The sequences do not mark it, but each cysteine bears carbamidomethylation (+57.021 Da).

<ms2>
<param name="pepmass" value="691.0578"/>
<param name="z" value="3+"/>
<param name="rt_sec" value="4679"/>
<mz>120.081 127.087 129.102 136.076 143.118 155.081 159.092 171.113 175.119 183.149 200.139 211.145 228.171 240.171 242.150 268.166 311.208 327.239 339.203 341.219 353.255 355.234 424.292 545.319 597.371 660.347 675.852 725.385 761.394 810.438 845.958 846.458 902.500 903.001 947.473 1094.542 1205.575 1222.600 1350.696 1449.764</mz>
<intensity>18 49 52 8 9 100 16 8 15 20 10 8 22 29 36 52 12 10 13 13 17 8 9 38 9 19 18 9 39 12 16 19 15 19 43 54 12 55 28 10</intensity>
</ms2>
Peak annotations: y_1 175.119, y_4 545.319, y_5 660.347, y_6 761.394, y_7 947.473, y_8 1094.542, y_9 1222.600, y_10 1350.696, y_10²⁺ 675.852, y_11 1449.764, y_11²⁺ 725.385, y_13²⁺ 810.438, y_14²⁺ 845.958, y_15²⁺ 902.500, b_2 155.081, b_3 268.166, y_9-NH3 1205.575, a_2 127.087, a_3 240.171, GI-CO internal 143.118, GI internal 171.113, PI-CO internal 183.149, PI internal 211.145, VK internal 228.171, IAG internal 242.150, AGIV internal 341.219, IIAG internal 355.234, immonium F 120.081, immonium W 159.092, y_14²⁺+i 846.458, y_15²⁺+i 903.001
Candidate peptides:
#1 GPIIAGIVKQFWTDAIWR (99%)
Modified residues: none | Elemental formula: C100H151N25O23 | Calculated mass: 2070.1415 Da | Measured neutral mass: 2070.152 Da

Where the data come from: The proteins underwent trypsin digestion. Which instrument and fragmentation? Orbitrap Exploris 480 and HCD.